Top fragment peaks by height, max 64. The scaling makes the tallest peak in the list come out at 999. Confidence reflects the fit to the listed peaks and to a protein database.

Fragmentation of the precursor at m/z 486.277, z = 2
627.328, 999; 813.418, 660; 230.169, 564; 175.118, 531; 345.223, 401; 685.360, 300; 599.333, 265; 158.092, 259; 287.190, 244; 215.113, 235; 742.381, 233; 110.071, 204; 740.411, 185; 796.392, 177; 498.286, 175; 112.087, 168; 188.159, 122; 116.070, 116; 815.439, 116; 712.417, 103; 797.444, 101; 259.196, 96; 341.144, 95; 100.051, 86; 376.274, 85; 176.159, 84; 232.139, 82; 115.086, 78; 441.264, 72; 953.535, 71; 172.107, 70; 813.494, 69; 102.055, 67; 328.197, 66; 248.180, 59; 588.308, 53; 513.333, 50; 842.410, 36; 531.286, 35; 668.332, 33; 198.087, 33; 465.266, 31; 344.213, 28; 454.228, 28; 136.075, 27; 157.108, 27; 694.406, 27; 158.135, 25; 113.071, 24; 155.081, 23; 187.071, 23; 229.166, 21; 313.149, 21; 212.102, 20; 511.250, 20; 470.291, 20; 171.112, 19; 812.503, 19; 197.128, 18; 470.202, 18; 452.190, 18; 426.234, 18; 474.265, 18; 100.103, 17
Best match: (tmt)-GPGGEIGR (0.99)
Modified residues: a TMT 6/10/11-plex tag on the N-terminus; Matched intensity: 65%; Bond coverage: 7 of 7; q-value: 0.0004; Protein's organism: Nematostella vectensis; Residues the ladder does not order: none
Identified fragments:
175.118,y1+
232.139,y2+
345.223,y3+
474.265,y4+
531.286,y5+
588.308,y6+
685.360,y7+
287.190,b1+
441.264,b3+
498.286,b4+
627.328,b5+
740.411,b6+
157.108,y1-H2O+
158.092,y1-NH3+
215.113,y2-NH3+
328.197,y3-NH3+
668.332,y7-NH3+
259.196,a1+
470.291,a4+
599.333,a5+
712.417,a6+
155.081,PG internal
171.112,IG internal
187.071,GE internal
212.102,PGG internal
341.144,PGGE internal
454.228,PGGEI internal
511.250,PGGEIG internal
102.055,imm. E
112.087,imm. R-NH3
230.169,whole tag

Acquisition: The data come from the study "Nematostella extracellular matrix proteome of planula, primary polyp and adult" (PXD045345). Sample species: Nematostella vectensis. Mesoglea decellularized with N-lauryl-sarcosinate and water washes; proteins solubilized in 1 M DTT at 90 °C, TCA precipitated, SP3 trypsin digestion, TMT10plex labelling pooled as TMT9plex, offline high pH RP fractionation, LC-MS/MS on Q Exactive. Enzymatic digestion was performed using trypsin. Mass spectrometer used: Q Exactive.